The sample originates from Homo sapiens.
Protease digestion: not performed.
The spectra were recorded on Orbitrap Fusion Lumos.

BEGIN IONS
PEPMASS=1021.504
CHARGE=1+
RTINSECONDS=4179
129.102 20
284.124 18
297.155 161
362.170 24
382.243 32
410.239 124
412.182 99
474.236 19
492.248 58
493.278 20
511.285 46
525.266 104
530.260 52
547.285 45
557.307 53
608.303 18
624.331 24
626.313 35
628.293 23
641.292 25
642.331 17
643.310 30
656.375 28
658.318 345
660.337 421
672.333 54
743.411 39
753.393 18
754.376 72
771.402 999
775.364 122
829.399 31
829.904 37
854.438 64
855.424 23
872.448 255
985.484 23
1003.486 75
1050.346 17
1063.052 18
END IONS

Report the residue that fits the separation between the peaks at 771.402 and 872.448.
The spacing comes out at 101.046. That corresponds to threonine (T), residue mass 101.048.

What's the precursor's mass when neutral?
1020.497 Da = 1 × (m/z − 1.00728).

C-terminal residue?
That is methionine (M).

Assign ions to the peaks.
y4 at 492.248 | y6 +PA at 660.337 | y7 +D at 775.364 | b3 +FVD at 362.170 | b5 +PA at 530.260 | b6 +Q at 658.318 | b7 +I at 771.402 | b8 +T at 872.448 | y4-H2O at 474.236 | y6-H2O at 642.331 | y6-NH3 at 643.310 | b6-NH3 at 641.292 | b7-H2O at 753.393 | b7-NH3 at 754.376 | b8-H2O at 854.438 | b8-NH3 at 855.424 | a7 at 743.411 | precursor-H2O at 1003.486 | internal-DPA at 284.124 | internal-PAQ at 297.155 | internal-PAQI at 410.239 | internal-DPAQ at 412.182 | internal-PAQIT at 511.285

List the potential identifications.
FVDPAQITM (almost certain)